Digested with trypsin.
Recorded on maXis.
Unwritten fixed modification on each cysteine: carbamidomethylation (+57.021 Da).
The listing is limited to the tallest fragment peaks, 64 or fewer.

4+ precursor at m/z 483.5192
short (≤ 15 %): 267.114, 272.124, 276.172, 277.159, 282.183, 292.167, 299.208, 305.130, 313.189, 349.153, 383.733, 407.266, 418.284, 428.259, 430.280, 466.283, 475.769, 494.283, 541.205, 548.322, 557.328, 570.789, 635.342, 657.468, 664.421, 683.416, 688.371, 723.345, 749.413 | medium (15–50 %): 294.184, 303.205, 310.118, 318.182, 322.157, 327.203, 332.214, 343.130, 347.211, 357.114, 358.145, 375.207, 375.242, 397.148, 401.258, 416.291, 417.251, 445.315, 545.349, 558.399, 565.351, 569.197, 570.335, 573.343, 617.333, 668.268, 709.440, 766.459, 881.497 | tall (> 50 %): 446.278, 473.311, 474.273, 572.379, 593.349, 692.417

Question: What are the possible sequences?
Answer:
* FKAFVVVGDSN[+0.9840]GHVGLGVK (confidence 0.95)

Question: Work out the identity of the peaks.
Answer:
  272.124 internal VGD
  276.172 b2
  303.205 y3
  310.118 internal N[+0.9840]GH
  318.182 internal AFV
  327.203 internal VGLG
  347.211 b3
  383.733 y8++
  397.148 internal SN[+0.9840]GH
  416.291 y4
  417.251 internal AFVV
  446.278 internal KAFV
  466.283 a4
  473.311 y5
  494.283 b4
  565.351 a5
  570.789 y12++
  572.379 y6
  593.349 b5
  664.421 a6
  692.417 b6
  709.440 y7
  766.459 y8
  881.497 y9

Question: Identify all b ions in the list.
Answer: b2, b3, b4, b5 and b6.

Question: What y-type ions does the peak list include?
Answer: y3, y4, y5, y6, y7, y8, y9 and y12.

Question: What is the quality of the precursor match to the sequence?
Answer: The calculated m/z is 483.5151, so the error is +8.5 ppm.